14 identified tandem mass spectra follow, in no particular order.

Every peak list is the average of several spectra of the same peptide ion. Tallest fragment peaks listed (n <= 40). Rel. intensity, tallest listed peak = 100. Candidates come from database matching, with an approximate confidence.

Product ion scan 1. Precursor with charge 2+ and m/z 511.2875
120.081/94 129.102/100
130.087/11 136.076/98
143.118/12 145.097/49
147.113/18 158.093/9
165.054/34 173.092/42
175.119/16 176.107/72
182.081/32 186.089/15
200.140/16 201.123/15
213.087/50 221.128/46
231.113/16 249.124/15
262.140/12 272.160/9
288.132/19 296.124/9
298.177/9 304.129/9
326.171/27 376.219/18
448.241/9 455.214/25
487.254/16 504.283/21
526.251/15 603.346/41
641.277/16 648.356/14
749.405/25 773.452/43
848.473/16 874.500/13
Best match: FTGIVQGTAK
Match probability: 99%
Calculated monoisotopic mass: 1020.5604 Da
Assigned peaks: 120.081 -> imm. F | 129.102 -> y1-H2O | 130.087 -> y1-NH3 | 147.113 -> y1 | 200.140 -> y2-H2O | 201.123 -> y2-NH3 | 221.128 -> a2 | 231.113 -> b2-H2O | 249.124 -> b2 | 272.160 -> TGI internal | 288.132 -> b3-H2O | 376.219 -> y4 | 487.254 -> y5-NH3 | 504.283 -> y5 | 603.346 -> y6 | 773.452 -> y8 | 874.500 -> y9

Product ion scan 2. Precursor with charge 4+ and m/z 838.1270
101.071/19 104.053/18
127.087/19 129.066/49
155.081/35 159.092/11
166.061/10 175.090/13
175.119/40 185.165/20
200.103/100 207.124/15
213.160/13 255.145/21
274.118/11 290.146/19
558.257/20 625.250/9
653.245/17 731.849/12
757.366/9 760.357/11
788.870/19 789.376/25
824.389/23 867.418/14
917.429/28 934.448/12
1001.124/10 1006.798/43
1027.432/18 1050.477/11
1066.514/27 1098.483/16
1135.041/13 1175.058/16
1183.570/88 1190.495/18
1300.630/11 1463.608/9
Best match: GAAMGC(cam)SN(deam)PHPHGQIWANSFLPNEAEREDR
Match probability: 90%
Calculated monoisotopic mass: 3348.4789 Da
Assigned peaks: 101.071 -> a2 | 104.053 -> imm. M | 129.066 -> b2 | 159.092 -> imm. W | 175.119 -> y1 | 200.103 -> b3 | 274.118 -> AAM internal | 290.146 -> y2 | 558.257 -> y9²⁺ | 731.849 -> y12²⁺ | 757.366 -> y6-H2O | 788.870 -> y13²⁺ | 789.376 -> y20³⁺ | 824.389 -> y14²⁺ | 867.418 -> y22³⁺ | 917.429 -> y15²⁺ | 1066.514 -> y18²⁺ | 1098.483 -> y9-NH3 | 1135.041 -> y19²⁺ | 1175.058 -> y20-NH3²⁺ | 1183.570 -> y20²⁺ | 1300.630 -> y22²⁺

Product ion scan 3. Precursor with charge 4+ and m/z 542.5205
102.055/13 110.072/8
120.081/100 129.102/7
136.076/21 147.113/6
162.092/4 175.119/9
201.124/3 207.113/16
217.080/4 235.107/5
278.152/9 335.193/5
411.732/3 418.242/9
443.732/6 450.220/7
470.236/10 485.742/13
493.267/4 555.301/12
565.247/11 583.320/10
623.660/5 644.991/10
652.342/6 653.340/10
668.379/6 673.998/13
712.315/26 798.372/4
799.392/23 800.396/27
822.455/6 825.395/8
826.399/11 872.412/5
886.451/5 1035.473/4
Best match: FSEERLQEYVAM(ox)LHTAAR
Match probability: 90%
Calculated monoisotopic mass: 2166.0528 Da
Assigned peaks: 102.055 -> imm. E | 110.072 -> imm. H | 120.081 -> imm. F | 136.076 -> imm. Y | 175.119 -> y1 | 207.113 -> a2 | 217.080 -> SE internal | 235.107 -> b2 | 278.152 -> y5²⁺ | 411.732 -> y8-CH4SO²⁺ | 418.242 -> y4 | 443.732 -> y8²⁺ | 493.267 -> y9²⁺ | 555.301 -> y5 | 644.991 -> y16³⁺ | 668.379 -> y6 | 673.998 -> y17³⁺ | 822.455 -> y8-CH4SO | 872.412 -> b7-H2O | 886.451 -> y8

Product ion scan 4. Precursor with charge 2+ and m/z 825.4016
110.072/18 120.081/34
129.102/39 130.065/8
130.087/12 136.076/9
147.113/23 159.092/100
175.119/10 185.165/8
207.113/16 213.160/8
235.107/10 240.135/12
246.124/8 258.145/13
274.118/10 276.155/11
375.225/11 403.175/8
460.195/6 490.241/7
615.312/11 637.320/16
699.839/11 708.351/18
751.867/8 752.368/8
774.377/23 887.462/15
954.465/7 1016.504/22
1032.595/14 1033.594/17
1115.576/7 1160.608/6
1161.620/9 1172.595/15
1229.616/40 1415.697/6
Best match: FSWGGVELHFDVEK
Match probability: 99%
Calculated monoisotopic mass: 1648.7886 Da
Assigned peaks: 110.072 -> imm. H | 120.081 -> imm. F | 129.102 -> y1-H2O | 130.087 -> y1-NH3 | 147.113 -> y1 | 159.092 -> imm. W | 207.113 -> a2 | 235.107 -> b2 | 246.124 -> SW-CO internal | 258.145 -> y2-H2O | 274.118 -> SW internal | 276.155 -> y2 | 375.225 -> y3 | 403.175 -> b3-H2O | 460.195 -> b4-H2O | 615.312 -> y11²⁺ | 637.320 -> y5 | 699.839 -> y12-NH3²⁺ | 708.351 -> y12²⁺ | 751.867 -> y13²⁺ | 752.368 -> y13²⁺ iso1 | 774.377 -> y6 | 887.462 -> y7 | 1016.504 -> y8 | 1115.576 -> y9 | 1172.595 -> y10 | 1229.616 -> y11 | 1415.697 -> y12

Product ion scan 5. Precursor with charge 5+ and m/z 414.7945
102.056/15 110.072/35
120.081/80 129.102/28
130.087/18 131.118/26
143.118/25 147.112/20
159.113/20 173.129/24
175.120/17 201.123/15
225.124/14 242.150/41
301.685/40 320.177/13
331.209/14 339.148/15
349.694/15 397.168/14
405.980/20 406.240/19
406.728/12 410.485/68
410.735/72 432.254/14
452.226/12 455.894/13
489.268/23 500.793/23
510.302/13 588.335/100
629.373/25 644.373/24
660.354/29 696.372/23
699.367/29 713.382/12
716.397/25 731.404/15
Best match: FM(ox)HC(cam)LPAFHNEHTTVGR
Match probability: 90%
Calculated monoisotopic mass: 2068.9360 Da
Assigned peaks: 102.056 -> imm. E | 110.072 -> imm. H | 120.081 -> imm. F | 175.120 -> y1 | 331.209 -> y3 | 432.254 -> y4 | 455.894 -> y12³⁺

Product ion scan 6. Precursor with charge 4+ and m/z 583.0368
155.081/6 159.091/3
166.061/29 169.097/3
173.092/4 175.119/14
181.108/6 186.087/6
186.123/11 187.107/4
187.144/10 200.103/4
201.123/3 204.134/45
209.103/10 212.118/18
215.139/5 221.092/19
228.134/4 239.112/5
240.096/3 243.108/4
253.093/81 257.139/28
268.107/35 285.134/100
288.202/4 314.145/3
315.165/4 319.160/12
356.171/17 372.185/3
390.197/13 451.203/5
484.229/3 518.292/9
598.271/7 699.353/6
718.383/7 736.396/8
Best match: FHAGANVGC(cam)GRDHTLFAKADGK
Match probability: 90%
Calculated monoisotopic mass: 2328.1182 Da
Assigned peaks: 181.108 -> HA-CO internal | 186.087 -> AN internal | 186.123 -> y2-H2O | 187.107 -> y2-NH3 | 187.144 -> TL-CO internal | 200.103 -> AGA internal | 204.134 -> y2 | 209.103 -> HA internal | 215.139 -> TL internal | 239.112 -> HT internal | 243.108 -> GAN internal | 253.093 -> DH internal | 257.139 -> a2 | 285.134 -> b2 | 314.145 -> AGAN internal | 315.165 -> KAD internal | 319.160 -> y3 | 356.171 -> b3 | 372.185 -> y4-H2O | 390.197 -> y4 | 484.229 -> b5 | 518.292 -> y5 | 598.271 -> b6 | 718.383 -> y7-H2O | 736.396 -> y7

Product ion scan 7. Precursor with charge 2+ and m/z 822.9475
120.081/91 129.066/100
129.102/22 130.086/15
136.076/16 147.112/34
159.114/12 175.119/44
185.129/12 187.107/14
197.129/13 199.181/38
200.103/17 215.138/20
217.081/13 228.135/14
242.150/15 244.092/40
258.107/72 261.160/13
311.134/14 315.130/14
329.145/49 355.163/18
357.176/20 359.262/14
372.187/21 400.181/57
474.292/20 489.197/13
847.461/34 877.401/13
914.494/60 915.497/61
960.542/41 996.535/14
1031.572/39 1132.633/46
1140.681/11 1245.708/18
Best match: GAEAALTALEMIN(deam)VLK
Match probability: 99%
Calculated monoisotopic mass: 1643.8804 Da
Assigned peaks: 129.066 -> b2 | 129.102 -> y1-H2O | 130.086 -> y1-NH3 | 147.112 -> y1 | 185.129 -> AL internal | 197.129 -> LT-H2O internal | 215.138 -> LT internal | 258.107 -> b3 | 311.134 -> b4-H2O | 329.145 -> b4 | 359.262 -> y3 | 372.187 -> a5 | 400.181 -> b5 | 474.292 -> y4 | 489.197 -> EMIN(deam) internal | 847.461 -> y7 | 960.542 -> y8 | 1031.572 -> y9 | 1132.633 -> y10 | 1245.708 -> y11

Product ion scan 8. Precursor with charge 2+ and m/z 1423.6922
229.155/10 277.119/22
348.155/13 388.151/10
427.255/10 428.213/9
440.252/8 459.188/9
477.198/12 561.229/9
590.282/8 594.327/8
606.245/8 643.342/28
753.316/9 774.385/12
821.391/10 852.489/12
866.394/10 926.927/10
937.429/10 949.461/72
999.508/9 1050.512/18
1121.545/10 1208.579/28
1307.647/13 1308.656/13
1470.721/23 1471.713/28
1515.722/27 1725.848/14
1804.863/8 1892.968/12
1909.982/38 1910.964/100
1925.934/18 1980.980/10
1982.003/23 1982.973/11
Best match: FEEFEALAPQTIYVSATPGNYELEK
Match probability: 90%
Calculated monoisotopic mass: 2845.3698 Da
Assigned peaks: 277.119 -> b2 | 348.155 -> FEA internal | 388.151 -> b3-H2O | 440.252 -> PQTI internal | 477.198 -> EFEA internal | 561.229 -> PGNYE internal | 753.316 -> b6 | 866.394 -> b7 | 937.429 -> b8 | 949.461 -> y8 | 1050.512 -> y9 | 1121.545 -> y10 | 1208.579 -> y11 | 1307.647 -> y12 | 1308.656 -> y12 iso1 | 1470.721 -> y13 | 1471.713 -> y13 iso1 | 1725.848 -> b15 | 1909.982 -> y17 | 1980.980 -> y18

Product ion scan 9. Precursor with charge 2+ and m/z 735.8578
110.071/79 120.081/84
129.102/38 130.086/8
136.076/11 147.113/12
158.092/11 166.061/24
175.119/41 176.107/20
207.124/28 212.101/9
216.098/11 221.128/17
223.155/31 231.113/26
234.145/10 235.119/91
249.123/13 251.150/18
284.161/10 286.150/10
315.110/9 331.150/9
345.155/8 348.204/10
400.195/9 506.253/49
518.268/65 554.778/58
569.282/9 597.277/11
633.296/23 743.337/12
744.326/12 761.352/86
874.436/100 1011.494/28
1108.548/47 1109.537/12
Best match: FTNPHIQDTNQR
Match probability: 99%
Calculated monoisotopic mass: 1469.7011 Da
Assigned peaks: 110.071 -> imm. H | 120.081 -> imm. F | 158.092 -> y1-NH3 | 175.119 -> y1 | 207.124 -> PH-CO internal | 212.101 -> NP internal | 216.098 -> TN internal | 221.128 -> a2 | 223.155 -> HI-CO internal | 231.113 -> b2-H2O | 235.119 -> PH internal | 249.123 -> b2 | 251.150 -> HI internal | 286.150 -> y2-NH3 | 345.155 -> b3-H2O | 348.204 -> PHI internal | 400.195 -> y3-NH3 | 506.253 -> y8²⁺ | 518.268 -> y4 | 554.778 -> y9²⁺ | 569.282 -> a5 | 597.277 -> b5 | 633.296 -> y5 | 743.337 -> y6-H2O | 744.326 -> y6-NH3 | 761.352 -> y6 | 874.436 -> y7 | 1011.494 -> y8 | 1108.548 -> y9 | 1109.537 -> y9 iso1

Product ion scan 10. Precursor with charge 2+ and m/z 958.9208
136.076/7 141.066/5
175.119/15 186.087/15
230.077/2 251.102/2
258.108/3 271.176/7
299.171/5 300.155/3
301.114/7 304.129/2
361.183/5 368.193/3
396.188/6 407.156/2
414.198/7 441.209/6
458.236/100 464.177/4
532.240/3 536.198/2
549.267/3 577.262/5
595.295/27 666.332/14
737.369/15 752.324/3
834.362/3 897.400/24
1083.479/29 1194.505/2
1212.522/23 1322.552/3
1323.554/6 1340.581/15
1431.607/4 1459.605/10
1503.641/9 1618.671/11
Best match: GGALDYQEWC(cam)AAHPGER
Match probability: 99%
Calculated monoisotopic mass: 1915.8271 Da
Assigned peaks: 136.076 -> imm. Y | 175.119 -> y1 | 186.087 -> b3 | 258.108 -> QE internal | 271.176 -> a4 | 299.171 -> b4 | 300.155 -> ALD internal | 361.183 -> y3 | 396.188 -> b5-H2O | 407.156 -> DYQ internal | 414.198 -> b5 | 441.209 -> y4-NH3 | 458.236 -> y4 | 536.198 -> DYQE internal | 549.267 -> a6 | 577.262 -> b6 | 595.295 -> y5 | 666.332 -> y6 | 737.369 -> y7 | 752.324 -> y12²⁺ | 834.362 -> b8 | 897.400 -> y8 | 1083.479 -> y9 | 1194.505 -> y10-H2O | 1212.522 -> y10 | 1322.552 -> b12 | 1323.554 -> y11-NH3 | 1340.581 -> y11 | 1431.607 -> a13 | 1459.605 -> b13 | 1503.641 -> y12 | 1618.671 -> y13

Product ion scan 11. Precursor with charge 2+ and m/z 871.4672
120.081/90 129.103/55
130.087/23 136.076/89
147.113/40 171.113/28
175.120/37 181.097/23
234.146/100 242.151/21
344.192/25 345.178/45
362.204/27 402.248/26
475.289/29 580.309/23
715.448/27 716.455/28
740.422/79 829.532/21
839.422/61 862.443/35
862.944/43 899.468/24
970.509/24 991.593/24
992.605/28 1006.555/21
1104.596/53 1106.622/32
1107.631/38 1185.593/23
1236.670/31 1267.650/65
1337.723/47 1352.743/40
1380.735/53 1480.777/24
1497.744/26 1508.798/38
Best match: FDFGLRPSLAYLQSK
Match probability: 99%
Calculated monoisotopic mass: 1740.9199 Da
Assigned peaks: 120.081 -> imm. F | 129.103 -> y1-H2O | 130.087 -> y1-NH3 | 136.076 -> imm. Y | 147.113 -> y1 | 171.113 -> GL internal | 234.146 -> y2 | 242.151 -> LQ internal | 344.192 -> y3-H2O | 345.178 -> y3-NH3 | 362.204 -> y3 | 475.289 -> y4 | 740.422 -> y13²⁺ | 1006.555 -> y9 | 1104.596 -> b10 | 1267.650 -> b11 | 1352.743 -> a12 | 1380.735 -> b12 | 1508.798 -> b13

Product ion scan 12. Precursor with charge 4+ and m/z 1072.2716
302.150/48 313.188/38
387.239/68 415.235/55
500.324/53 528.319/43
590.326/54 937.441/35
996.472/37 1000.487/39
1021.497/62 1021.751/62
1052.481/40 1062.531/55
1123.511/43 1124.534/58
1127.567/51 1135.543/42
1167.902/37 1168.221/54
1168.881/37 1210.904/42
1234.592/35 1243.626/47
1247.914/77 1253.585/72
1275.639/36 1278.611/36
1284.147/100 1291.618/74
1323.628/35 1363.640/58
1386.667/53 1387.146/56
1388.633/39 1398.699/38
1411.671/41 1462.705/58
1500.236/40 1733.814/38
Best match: FGPLIQEMDAWLLSEGTHLRPYETLGAHADTMDGVTGTR
Match probability: 90%
Calculated monoisotopic mass: 4285.0572 Da
Assigned peaks: 302.150 -> b3 | 387.239 -> a4 | 415.235 -> b4 | 500.324 -> a5 | 528.319 -> b5 | 590.326 -> y6 | 937.441 -> y9 | 996.472 -> y19²⁺ | 1052.481 -> y10 | 1123.511 -> y11 | 1167.902 -> y32³⁺ | 1168.221 -> y32³⁺ iso1 | 1210.904 -> y33³⁺ | 1253.585 -> y34³⁺ | 1278.611 -> y24²⁺ | 1386.667 -> y26²⁺ | 1387.146 -> y26²⁺ iso1 | 1388.633 -> y14

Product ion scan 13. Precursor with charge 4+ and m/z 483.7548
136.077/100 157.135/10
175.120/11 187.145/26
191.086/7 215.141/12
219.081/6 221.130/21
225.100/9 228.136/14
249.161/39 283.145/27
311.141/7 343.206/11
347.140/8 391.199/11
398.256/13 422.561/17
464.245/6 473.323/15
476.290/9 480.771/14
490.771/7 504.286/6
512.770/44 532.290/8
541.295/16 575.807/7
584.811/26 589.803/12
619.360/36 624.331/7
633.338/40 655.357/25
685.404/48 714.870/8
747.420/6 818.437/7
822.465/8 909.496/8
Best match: GGIYLYPSTASHPDGKLR
Match probability: 99%
Calculated monoisotopic mass: 1930.9901 Da
Assigned peaks: 136.077 -> imm. Y | 175.120 -> y1 | 225.100 -> SH internal | 228.136 -> b3 | 343.206 -> y6²⁺ | 391.199 -> b4 | 422.561 -> y12³⁺ | 473.323 -> y4 | 476.290 -> a5 | 490.771 -> y9²⁺ | 504.286 -> b5 | 532.290 -> y10-H2O²⁺ | 541.295 -> y10²⁺ | 575.807 -> y11-H2O²⁺ | 584.811 -> y11²⁺ | 624.331 -> y12-H2O²⁺ | 633.338 -> y12²⁺ | 685.404 -> y6 | 714.870 -> y13²⁺ | 822.465 -> y7 | 909.496 -> y8

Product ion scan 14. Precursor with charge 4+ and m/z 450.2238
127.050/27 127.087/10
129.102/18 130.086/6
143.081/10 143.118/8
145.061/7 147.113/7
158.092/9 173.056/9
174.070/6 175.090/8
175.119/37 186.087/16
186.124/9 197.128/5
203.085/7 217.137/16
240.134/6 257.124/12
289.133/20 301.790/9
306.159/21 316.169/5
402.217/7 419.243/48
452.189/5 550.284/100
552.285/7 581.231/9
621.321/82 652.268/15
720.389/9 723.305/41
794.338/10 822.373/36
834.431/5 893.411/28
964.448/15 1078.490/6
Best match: GDAAHEAAVAANVAMLMR
Match probability: 99%
Calculated monoisotopic mass: 1796.8662 Da
Assigned peaks: 143.081 -> AA internal | 145.061 -> a2 | 158.092 -> y1-NH3 | 173.056 -> b2 | 175.090 -> AM-CO internal | 175.119 -> y1 | 186.087 -> AN internal | 203.085 -> AM internal | 257.124 -> AAN internal | 289.133 -> y2-NH3 | 306.159 -> y2 | 316.169 -> AML internal | 402.217 -> y3-NH3 | 419.243 -> y3 | 452.189 -> b5 | 550.284 -> y4 | 581.231 -> b6 | 621.321 -> y5 | 652.268 -> b7 | 720.389 -> y6 | 723.305 -> b8 | 822.373 -> b9 | 834.431 -> y7 | 893.411 -> b10 | 964.448 -> b11 | 1078.490 -> b12

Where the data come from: The sample was prepared from Escherichia coli. Peptide fragmentation: HCD.